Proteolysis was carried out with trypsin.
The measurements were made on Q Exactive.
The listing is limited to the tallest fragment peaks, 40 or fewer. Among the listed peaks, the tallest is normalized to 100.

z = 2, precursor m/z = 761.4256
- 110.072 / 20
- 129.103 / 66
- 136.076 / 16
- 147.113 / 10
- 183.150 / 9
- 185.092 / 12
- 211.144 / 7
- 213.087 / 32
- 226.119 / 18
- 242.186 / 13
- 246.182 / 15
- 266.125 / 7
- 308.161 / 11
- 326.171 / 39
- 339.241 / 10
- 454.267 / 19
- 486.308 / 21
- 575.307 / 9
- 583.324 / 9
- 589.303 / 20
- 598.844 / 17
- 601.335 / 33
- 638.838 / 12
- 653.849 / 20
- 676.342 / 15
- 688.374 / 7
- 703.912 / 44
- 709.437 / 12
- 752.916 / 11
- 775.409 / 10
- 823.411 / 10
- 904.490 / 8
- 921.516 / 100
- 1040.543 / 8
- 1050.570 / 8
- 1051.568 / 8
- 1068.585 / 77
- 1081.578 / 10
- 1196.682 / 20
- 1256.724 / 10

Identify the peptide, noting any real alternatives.
DPLKFPDLNHVVK, probability 0.99

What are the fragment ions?
110.072,immonium H
129.103,y1-H2O
147.113,y1
183.150,internal PL-CO
185.092,a2
211.144,internal PL
213.087,b2
242.186,internal LK
246.182,y2
308.161,b3-H2O
326.171,b3
339.241,internal PLK
454.267,b4
486.308,internal PLKF
583.324,b5-H2O
589.303,b10++
598.844,y10++
601.335,b5
638.838,b11++
676.342,internal PDLNHV
688.374,b12++
703.912,y12++
709.437,y6
752.916,p-NH3++
904.490,y8-NH3
921.516,y8
1040.543,b9
1050.570,y9-H2O
1051.568,y9-NH3
1068.585,y9
1196.682,y10

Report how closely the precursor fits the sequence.
Error in ppm: +1.0 (calculated m/z 761.4248).